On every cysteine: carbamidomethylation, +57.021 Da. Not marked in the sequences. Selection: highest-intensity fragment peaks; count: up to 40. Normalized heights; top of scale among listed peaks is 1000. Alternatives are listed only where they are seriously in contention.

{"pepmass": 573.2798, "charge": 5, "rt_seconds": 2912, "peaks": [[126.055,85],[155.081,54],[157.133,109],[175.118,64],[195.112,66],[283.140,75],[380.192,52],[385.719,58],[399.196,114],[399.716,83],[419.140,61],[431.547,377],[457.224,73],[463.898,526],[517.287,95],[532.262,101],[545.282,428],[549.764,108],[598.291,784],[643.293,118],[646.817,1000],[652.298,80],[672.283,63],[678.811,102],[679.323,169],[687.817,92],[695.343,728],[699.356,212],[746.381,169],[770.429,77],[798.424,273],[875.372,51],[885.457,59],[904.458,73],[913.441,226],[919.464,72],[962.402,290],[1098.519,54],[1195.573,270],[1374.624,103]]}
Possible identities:
  SRGPFPGVSTDDSAVPPPGGAPHFGHYR - near certain, 99%
Modified residues: none
Error: -0.3 ppm
Intensity explained: 87%
Species: Homo sapiens
Order not shown by the fragments: S1-F5, P6-G7, T10-S13, G19-A21, P22-H23, G25-Y27
Identified fragments: y1 175.118; y4 532.262; y5 679.323; y7 913.441; y7++ 457.224; y10 1098.519; y10++ 549.764; y11 1195.573; y11++ 598.291; y11+++ 399.196; y12++ 646.817; y12+++ 431.547; y13++ 695.343; y13+++ 463.898; b5 545.282; b7 699.356; b8 798.424; b8++ 399.716; b9 885.457; b13++ 652.298; b14 1374.624; b14++ 687.817; b13-H2O++ 643.293; b14-H2O++ 678.811; a5 517.287; a8 770.429; int. GP 155.081; int. PP 195.112; int. PGGA 283.140; int. PPGGA 380.192; int. STDD 419.140

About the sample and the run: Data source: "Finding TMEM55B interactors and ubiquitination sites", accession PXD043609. Species sampled: Homo sapiens. The sample: strain: U2OS; material: cells; genotype: overexpression of TMEM55B-GFP; extract: GFP immunoprecipitation, gel bands. The protein sample was treated with trypsin for digestion. Precursors were fragmented using HCD; instrument: Orbitrap Fusion Lumos.